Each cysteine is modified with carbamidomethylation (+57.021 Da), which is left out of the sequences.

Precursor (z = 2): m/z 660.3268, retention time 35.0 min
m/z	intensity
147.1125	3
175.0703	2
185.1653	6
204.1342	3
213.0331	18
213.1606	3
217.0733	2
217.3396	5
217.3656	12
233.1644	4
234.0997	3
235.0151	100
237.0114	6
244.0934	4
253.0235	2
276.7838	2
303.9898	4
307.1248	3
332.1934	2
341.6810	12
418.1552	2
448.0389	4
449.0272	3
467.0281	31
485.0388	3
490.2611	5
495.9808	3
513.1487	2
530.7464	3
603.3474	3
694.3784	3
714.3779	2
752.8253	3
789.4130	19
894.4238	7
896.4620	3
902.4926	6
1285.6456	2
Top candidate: SSDQLGELGTGAGK 0.99
PTMs: none | Molecular formula: C53H90N16O23 | Mass error: +1.9 ppm | Intensity explained: 16% | Bonds covered: 8 of 13 | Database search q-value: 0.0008 | Source protein: ATPase inhibitor A, mitochondrial (atp5if1a, A3KNL5) | Protein positions: 18-31 | Taxon: Danio rerio | Cleavage: one end was not made by the enzyme | Stretches of unproven order: D3-Q4, G6-E7, G9-T10, G11-A12
Peak assignments: y1 at 147.1125; b2 at 175.0703; y2 at 204.1342; y4 at 332.1934; b4 at 418.1552; y6 at 490.2611; y7 at 603.3474; y8-H2O at 714.3779; y9 at 789.4130; y10 at 902.4926

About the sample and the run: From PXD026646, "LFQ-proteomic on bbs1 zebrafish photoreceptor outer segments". Organism(s): Danio rerio. Experimental condition: material: photoreceptor outer segments (retina); genotype: wild type sibling; time: adult, 5 months; extract: sucrose gradient enriched outer segments. Protein cleavage by trypsin. Note that the data were acquired on Q Exactive HF with HCD fragmentation.